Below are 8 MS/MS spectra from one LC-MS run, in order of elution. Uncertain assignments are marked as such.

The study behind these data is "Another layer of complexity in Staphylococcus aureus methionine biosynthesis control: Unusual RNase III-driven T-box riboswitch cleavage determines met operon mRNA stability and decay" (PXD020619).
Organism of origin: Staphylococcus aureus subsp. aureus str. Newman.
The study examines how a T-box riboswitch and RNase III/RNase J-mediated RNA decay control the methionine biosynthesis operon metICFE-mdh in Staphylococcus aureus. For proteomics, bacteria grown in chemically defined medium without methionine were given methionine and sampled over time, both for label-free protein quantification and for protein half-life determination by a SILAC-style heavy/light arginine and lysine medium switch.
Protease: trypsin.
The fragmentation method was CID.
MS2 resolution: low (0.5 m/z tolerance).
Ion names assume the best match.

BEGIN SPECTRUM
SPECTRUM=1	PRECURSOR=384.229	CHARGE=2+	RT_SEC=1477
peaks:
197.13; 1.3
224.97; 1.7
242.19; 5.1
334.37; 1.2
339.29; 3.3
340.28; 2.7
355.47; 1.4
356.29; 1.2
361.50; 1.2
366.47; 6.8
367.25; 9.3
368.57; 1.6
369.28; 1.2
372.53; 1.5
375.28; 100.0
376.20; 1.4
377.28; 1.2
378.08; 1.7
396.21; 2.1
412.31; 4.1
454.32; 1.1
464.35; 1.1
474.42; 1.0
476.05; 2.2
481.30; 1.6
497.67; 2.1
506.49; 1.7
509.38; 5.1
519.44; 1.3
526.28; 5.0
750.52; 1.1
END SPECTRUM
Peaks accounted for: 339.29 (b3-NH3), 375.28 (prec-H2O^2), 396.21 (b4-NH3), 412.31 (y4)
Sequence: QINGLSK[Label:13C(6)15N(2)]
Confidence: 98%
Mods: a heavy SILAC label on K7

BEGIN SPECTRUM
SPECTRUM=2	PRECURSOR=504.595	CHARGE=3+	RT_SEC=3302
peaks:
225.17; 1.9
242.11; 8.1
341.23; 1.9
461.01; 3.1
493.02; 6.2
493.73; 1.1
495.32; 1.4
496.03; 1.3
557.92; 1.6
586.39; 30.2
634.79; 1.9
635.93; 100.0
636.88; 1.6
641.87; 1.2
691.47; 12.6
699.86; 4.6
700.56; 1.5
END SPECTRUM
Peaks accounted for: 242.11 (b2), 586.39 (y9^2), 635.93 (y10^2), 699.86 (y11^2)
Sequence: LQVGYNEDEIR[Label:13C(6)15N(4)]R[Label:13C(6)15N(4)]
Confidence: 90%
Mods: a heavy SILAC label on R11 and a heavy SILAC label on R12

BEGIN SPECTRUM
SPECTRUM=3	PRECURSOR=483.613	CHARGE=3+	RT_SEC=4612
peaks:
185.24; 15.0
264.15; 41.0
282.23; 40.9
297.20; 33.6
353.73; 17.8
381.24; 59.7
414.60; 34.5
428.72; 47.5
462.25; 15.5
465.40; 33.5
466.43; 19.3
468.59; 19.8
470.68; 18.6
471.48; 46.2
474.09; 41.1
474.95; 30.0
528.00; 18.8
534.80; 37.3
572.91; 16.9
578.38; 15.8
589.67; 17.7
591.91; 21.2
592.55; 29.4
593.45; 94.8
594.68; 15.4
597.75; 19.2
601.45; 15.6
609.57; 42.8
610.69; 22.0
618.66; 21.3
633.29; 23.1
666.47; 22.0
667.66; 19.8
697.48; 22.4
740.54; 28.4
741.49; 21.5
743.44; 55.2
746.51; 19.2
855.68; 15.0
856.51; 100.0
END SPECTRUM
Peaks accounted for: 185.24 (y1), 264.15 (y2-H2O), 282.23 (y2), 297.20 (y5^2), 353.73 (y6^2), 381.24 (y3), 428.72 (b7^2), 534.80 (b9^2), 593.45 (y5), 633.29 (b11^2), 743.44 (b6), 856.51 (b7)
Sequence: SK[Label:13C(6)15N(2)]FDEQIIVVPR[Label:13C(6)15N(4)]
Confidence: 75%
Runners-up: other (25%)

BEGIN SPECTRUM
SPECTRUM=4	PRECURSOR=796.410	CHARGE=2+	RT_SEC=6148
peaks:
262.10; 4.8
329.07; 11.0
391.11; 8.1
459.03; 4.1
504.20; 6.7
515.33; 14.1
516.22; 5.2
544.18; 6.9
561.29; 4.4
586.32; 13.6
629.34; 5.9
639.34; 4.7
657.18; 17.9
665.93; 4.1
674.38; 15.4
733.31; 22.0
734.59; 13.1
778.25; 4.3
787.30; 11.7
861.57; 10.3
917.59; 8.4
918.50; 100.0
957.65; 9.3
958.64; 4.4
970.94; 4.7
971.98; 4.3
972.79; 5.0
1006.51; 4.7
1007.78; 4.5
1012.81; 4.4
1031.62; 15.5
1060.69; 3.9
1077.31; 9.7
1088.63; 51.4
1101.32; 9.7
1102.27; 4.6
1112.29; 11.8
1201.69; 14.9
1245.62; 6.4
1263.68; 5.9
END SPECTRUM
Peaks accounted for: 262.10 (b2), 329.07 (y3), 391.11 (b3), 504.20 (b4), 515.33 (y5), 516.22 (y5 M+1), 544.18 (b5-NH3), 561.29 (b5), 586.32 (y6), 665.93 (y13^2), 674.38 (b6), 733.31 (y7), 787.30 (prec-H2O^2), 861.57 (y8), 918.50 (y9), 1006.51 (b9), 1031.62 (y10), 1088.63 (y11), 1201.69 (y12), 1245.62 (b12-H2O), 1263.68 (b12)
Sequence: FNELGIGQFASVSGR[Label:13C(6)15N(4)]
Confidence: 99%
Mods: a heavy SILAC label on R15

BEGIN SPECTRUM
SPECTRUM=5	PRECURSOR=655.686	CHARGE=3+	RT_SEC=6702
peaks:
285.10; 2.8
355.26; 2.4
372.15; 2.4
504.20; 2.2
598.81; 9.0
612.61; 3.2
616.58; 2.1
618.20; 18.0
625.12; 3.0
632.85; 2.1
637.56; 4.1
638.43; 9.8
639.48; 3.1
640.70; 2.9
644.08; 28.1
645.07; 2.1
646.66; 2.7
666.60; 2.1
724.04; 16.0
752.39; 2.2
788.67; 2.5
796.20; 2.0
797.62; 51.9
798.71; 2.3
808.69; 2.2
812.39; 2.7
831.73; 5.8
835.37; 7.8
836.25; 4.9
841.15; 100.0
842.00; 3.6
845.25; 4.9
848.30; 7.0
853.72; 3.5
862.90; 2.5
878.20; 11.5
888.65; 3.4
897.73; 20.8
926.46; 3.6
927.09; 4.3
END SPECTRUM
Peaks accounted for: 285.10 (b3), 372.15 (b4), 598.81 (y16^3), 666.60 (y12^2), 724.04 (y13^2), 797.62 (y14^2), 835.37 (b8), 836.25 (b8 M+1), 841.15 (y15^2), 897.73 (y16^2)
Sequence: GNISFDSNGIGDWVIVK[Label:13C(6)15N(2)]K[Label:13C(6)15N(2)]
Confidence: 90%
Mods: a heavy SILAC label on K17 and a heavy SILAC label on K18

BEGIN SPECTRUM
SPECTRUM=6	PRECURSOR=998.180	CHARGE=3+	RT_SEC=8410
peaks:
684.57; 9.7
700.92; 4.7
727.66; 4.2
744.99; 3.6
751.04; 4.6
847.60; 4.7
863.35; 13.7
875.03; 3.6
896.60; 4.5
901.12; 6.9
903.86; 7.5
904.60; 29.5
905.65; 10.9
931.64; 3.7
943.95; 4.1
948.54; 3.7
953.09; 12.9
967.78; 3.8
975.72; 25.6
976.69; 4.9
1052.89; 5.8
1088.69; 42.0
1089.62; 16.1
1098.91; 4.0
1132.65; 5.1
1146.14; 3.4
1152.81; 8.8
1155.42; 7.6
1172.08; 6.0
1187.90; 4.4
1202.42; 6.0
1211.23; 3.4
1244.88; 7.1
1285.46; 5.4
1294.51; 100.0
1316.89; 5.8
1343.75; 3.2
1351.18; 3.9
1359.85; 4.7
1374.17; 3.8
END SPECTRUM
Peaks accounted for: 684.57 (y6), 744.99 (y14^2), 847.60 (y7), 863.35 (y25^3), 875.03 (b16^2), 904.60 (y8), 905.65 (y8 M+1), 953.09 (b18^2), 967.78 (y18^2), 975.72 (y9), 976.69 (y9 M+1), 1052.89 (y20^2), 1088.69 (y10), 1089.62 (y10 M+1), 1152.81 (y22^2), 1202.42 (y23^2), 1244.88 (y12), 1294.51 (y25^2), 1316.89 (b25^2), 1359.85 (y13)
Sequence: EYIPSVEAGLKDAMEN[Deamidated]GVLAGYPLIDVK
Confidence: 90%
Mods: deamidation on N16

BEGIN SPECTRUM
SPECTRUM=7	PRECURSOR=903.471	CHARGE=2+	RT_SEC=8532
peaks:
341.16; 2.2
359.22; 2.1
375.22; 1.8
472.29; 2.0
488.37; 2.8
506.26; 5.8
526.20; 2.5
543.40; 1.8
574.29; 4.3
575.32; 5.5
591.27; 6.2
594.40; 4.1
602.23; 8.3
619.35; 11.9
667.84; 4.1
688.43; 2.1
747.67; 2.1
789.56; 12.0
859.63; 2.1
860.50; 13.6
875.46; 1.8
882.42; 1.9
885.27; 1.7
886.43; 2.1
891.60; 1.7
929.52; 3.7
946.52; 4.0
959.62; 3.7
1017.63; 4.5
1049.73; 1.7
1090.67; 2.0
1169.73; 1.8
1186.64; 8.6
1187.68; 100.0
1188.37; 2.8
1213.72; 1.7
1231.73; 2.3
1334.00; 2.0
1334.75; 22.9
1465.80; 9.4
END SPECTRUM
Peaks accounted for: 341.16 (b3), 472.29 (b4), 575.32 (y4), 591.27 (a5), 594.40 (y10^2), 602.23 (b5-NH3), 619.35 (b5), 667.84 (y11^2), 789.56 (y6), 860.50 (y7), 929.52 (b8-NH3), 946.52 (b8), 959.62 (y8), 1017.63 (b9), 1169.73 (y10-H2O), 1187.68 (y10), 1213.72 (b11-H2O), 1231.73 (b11), 1334.75 (y11), 1465.80 (y12)
Sequence: LNIMFPMVATINEFR[Label:13C(6)15N(4)]
Confidence: 99%
Mods: a heavy SILAC label on R15

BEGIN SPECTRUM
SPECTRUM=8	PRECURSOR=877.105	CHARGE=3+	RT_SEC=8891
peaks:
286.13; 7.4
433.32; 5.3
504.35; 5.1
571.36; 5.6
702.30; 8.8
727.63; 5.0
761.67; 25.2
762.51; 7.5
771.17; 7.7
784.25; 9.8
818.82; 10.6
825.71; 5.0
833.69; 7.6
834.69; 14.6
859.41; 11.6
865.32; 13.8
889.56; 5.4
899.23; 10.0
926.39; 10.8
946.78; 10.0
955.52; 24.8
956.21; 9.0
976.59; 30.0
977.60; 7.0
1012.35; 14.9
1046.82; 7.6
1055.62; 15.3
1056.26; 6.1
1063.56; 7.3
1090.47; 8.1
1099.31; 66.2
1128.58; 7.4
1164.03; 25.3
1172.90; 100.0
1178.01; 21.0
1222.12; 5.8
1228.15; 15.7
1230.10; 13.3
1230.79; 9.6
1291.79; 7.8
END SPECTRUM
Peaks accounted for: 286.13 (b2), 433.32 (b3), 504.35 (y4), 702.30 (b6-H2O or y12-NH3^2), 727.63 (b12^2), 761.67 (y6), 762.51 (y6 M+1), 771.17 (b13^2), 784.25 (y13^2), 818.82 (b14-H2O^2), 825.71 (y14-H2O^2), 833.69 (b7), 834.69 (y14^2), 889.56 (y7), 899.23 (y15^2), 926.39 (b16-H2O^2), 946.78 (y16-H2O^2), 955.52 (y16^2), 976.59 (y8), 977.60 (y8 M+1), 1012.35 (y17^2), 1055.62 (y18^2), 1099.31 (y19^2), 1172.90 (y20^2), 1178.01 (b20^2), 1228.15 (b21^2), 1230.10 (y21^2), 1291.79 (y11)
Sequence: [Carbamidomethyl]-IDFSSILETFKDSLSQEQEVTR
Confidence: 85%
Runners-up: other (15%)
Mods: carbamidomethylation on the N-terminus